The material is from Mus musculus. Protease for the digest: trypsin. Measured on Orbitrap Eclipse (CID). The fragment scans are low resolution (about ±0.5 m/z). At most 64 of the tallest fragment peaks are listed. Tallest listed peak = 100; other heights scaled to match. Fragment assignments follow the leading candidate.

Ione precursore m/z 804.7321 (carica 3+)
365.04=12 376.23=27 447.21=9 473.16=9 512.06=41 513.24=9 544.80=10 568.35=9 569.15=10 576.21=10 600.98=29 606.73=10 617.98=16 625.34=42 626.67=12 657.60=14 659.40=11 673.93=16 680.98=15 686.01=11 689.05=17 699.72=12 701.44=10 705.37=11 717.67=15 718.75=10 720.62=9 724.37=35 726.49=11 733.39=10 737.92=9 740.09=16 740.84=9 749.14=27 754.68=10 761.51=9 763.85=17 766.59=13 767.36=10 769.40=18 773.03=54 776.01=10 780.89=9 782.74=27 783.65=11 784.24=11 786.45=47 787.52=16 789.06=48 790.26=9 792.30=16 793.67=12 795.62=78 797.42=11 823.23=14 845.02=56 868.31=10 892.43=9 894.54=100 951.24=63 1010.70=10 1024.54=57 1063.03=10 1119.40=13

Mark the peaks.
365.04 = y2, 512.06 = y3, 625.34 = y4, 724.37 = y5, 606.73 = y9++, 792.30 = y12++, 600.98 = b8++, 680.98 = b9++, 737.92 = b10++, 795.62 = b11++, 845.02 = b12++, 894.54 = b13++, 951.24 = b14++, 1024.54 = b15++, 786.45 = b11-H2O++, 513.24 = y3 isotope

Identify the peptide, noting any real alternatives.
(+229.16)-HFIDSELEC(+57.02)NDVVLFW(+3.99)R (prob. 0.90)

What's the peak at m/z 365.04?
m/z 365.04: y2, the last 2 residues (WR), charge 1+.

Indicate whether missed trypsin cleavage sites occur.
No site was missed.